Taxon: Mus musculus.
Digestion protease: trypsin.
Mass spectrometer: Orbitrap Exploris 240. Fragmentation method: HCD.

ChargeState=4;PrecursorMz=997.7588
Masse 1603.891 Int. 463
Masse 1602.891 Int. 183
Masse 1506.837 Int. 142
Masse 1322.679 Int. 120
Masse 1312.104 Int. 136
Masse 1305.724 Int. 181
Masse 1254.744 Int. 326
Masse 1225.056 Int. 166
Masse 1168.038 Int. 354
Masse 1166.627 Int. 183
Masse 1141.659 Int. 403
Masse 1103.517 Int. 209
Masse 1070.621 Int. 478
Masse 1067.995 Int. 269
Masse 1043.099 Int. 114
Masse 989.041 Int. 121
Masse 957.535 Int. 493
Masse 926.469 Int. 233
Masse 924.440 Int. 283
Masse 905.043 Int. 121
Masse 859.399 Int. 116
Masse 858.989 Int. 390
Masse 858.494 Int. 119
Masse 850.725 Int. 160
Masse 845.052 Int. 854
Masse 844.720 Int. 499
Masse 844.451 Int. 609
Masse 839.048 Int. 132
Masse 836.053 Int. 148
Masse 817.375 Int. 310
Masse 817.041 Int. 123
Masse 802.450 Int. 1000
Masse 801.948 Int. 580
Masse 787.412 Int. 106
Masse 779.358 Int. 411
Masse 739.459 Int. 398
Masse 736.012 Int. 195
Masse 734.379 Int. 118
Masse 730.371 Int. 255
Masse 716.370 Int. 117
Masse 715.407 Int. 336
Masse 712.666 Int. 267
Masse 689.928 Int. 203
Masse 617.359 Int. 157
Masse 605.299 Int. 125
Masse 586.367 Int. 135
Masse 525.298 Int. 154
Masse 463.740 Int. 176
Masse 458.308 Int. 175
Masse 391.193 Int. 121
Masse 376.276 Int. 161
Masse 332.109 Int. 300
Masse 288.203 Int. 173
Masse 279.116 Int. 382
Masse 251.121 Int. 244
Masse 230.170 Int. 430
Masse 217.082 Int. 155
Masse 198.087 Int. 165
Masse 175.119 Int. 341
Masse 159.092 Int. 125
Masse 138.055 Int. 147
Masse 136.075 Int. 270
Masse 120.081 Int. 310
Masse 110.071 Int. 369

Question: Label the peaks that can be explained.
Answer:
110.071,imm. H
175.119,y1+
230.170,whole tag
288.203,y2+
458.308,y4+
463.740,b6++
525.298,b3+
586.367,y5+
605.299,b9++
715.407,y6+
730.371,b11++
736.012,b18+++
817.041,b20+++
817.375,b20+++ isotope
844.451,y7+
850.725,b21+++
924.440,b14++
926.469,b6+
957.535,y8+
1067.995,b17++
1070.621,y9+
1103.517,b18++
1141.659,y10+
1168.038,b19++
1225.056,b20++
1254.744,y11+
1322.679,b10+

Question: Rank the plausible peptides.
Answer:
1. [TMT6plex]-SAHLC[Carbamidomethyl]QPEGIHIC[Carbamidomethyl]DGTEAENTAILALLEEQGLIR [99%]

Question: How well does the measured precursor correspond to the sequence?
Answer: Since the calculated m/z is 997.7581, the error works out to +0.7 ppm.